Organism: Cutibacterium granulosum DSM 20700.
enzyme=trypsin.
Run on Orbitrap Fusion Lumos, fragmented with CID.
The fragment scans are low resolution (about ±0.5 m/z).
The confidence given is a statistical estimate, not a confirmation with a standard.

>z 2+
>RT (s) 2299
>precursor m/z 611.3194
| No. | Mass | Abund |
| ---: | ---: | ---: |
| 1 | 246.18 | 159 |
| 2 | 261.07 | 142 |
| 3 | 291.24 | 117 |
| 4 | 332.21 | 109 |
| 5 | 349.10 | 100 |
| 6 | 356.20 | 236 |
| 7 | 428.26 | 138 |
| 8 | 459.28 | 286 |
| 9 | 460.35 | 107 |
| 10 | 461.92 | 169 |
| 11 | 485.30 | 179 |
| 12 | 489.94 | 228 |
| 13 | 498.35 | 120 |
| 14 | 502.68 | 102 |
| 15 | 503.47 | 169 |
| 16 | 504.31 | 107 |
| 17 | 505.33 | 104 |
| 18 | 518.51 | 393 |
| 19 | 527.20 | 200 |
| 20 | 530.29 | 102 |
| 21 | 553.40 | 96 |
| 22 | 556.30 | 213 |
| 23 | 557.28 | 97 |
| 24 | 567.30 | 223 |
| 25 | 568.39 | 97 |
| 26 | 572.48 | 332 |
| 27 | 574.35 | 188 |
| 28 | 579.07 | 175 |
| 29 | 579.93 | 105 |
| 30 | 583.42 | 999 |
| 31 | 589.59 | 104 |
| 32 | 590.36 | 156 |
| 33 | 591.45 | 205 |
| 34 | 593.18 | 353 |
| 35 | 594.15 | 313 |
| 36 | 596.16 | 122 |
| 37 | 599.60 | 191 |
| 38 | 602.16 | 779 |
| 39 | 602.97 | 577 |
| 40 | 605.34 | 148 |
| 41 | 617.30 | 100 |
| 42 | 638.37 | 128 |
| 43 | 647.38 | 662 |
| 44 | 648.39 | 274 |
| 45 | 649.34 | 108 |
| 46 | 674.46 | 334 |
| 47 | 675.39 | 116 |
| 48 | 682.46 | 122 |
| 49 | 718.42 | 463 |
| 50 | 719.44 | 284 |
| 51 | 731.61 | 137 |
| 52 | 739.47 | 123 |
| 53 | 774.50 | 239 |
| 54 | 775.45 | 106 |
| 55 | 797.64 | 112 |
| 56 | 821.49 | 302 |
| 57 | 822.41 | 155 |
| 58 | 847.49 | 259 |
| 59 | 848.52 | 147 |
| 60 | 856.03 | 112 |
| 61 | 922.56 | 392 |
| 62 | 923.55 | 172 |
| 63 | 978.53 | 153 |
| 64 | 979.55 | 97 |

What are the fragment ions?
y3 +SGK at 291.24, y4 +H at 428.26, y5 +V at 527.20, y6 +F at 674.46, y7 +F at 821.49, y8 +T at 922.56, y8^2 at 461.92, y9^2 +I at 518.51, b5-H2O at 530.29, prec-H2O^2 at 602.16, y6 iso1 at 675.39, y7 iso1 at 822.41, y8 iso1 at 923.55

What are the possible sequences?
GEITFFVHSGK
Confidence: 99%

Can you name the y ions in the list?
y3, y4, y5, y6, y7, y8 and y9.

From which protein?
NADH-quinone oxidoreductase subunit C (nuoC, A0A9X5LVH8), residues 90 to 100.